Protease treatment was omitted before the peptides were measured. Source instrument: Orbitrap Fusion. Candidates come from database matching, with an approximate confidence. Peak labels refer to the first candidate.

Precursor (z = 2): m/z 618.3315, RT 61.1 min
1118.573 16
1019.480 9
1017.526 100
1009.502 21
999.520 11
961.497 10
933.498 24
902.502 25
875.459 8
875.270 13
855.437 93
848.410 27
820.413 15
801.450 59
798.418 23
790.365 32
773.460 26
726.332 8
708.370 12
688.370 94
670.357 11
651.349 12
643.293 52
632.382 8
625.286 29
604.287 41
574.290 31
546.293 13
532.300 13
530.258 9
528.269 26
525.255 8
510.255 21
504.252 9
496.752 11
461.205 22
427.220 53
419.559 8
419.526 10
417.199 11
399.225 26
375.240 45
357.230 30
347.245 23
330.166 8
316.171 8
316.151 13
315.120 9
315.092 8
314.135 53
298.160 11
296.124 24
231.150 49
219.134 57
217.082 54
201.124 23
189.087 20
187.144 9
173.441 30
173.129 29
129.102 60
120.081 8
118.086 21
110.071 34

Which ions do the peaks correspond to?
y1 +V 118.09 | y2 +T 219.13 | b3 +KVF 375.24 | b6 +PSE 688.37 | b7 +I 801.45 | b8 +T 902.50 | b9 +D 1017.53 | b10 +T 1118.57 | y2-H2O 201.12 | y3-H2O 316.15 | y4-H2O 417.20 | b3-H2O 357.23 | b6-H2O 670.36 | b9-H2O 999.52 | a3 347.25 | a7 773.46 | PSE-H2O internal 296.12 | PSE internal 314.14 | SEI internal 330.17 | PSEI internal 427.22 | FPSE internal 461.21 | PSEIT internal 528.27 | PSEITD internal 643.29 | imm F 120.08

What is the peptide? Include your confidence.
KVFPSEITDTV
Match confidence: 0.99

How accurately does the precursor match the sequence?
Theoretical m/z = 618.3295, thus error = +3.2 ppm.

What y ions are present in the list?
y1 and y2.

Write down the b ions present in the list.
b3, b6, b7, b8, b9 and b10.